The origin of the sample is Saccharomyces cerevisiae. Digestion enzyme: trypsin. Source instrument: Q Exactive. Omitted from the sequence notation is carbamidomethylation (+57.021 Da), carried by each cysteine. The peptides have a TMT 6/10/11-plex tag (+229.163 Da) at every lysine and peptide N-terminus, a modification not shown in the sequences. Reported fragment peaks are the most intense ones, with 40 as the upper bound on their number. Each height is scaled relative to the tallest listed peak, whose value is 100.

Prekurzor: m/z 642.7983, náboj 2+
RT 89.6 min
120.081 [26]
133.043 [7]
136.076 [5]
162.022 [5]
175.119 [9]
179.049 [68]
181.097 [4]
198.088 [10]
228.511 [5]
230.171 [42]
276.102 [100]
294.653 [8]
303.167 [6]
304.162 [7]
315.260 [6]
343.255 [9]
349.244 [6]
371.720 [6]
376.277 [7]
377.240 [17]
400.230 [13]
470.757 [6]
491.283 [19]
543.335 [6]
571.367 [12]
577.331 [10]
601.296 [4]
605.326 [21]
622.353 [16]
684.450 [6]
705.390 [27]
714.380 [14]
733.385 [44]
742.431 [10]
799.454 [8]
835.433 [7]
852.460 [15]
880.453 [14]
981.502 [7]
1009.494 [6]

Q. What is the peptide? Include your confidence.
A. FNNQFEPC
Reliability: very strong

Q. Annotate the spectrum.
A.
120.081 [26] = imm. F
133.043 [7] = imm. C(cam)
136.076 [5] = ?
162.022 [5] = ?
175.119 [9] = ?
179.049 [68] = y1
181.097 [4] = ?
198.088 [10] = ?
228.511 [5] = ?
230.171 [42] = whole tag
276.102 [100] = y2
294.653 [8] = ?
303.167 [6] = ?
304.162 [7] = ?
315.260 [6] = ?
343.255 [9] = ?
349.244 [6] = a1
371.720 [6] = ?
376.277 [7] = ?
377.240 [17] = b1
400.230 [13] = ?
470.757 [6] = ?
491.283 [19] = b2
543.335 [6] = ?
571.367 [12] = ?
577.331 [10] = a3
601.296 [4] = ?
605.326 [21] = b3
622.353 [16] = ?
684.450 [6] = ?
705.390 [27] = a4
714.380 [14] = ?
733.385 [44] = b4
742.431 [10] = ?
799.454 [8] = ?
835.433 [7] = ?
852.460 [15] = a5
880.453 [14] = b5
981.502 [7] = a6
1009.494 [6] = b6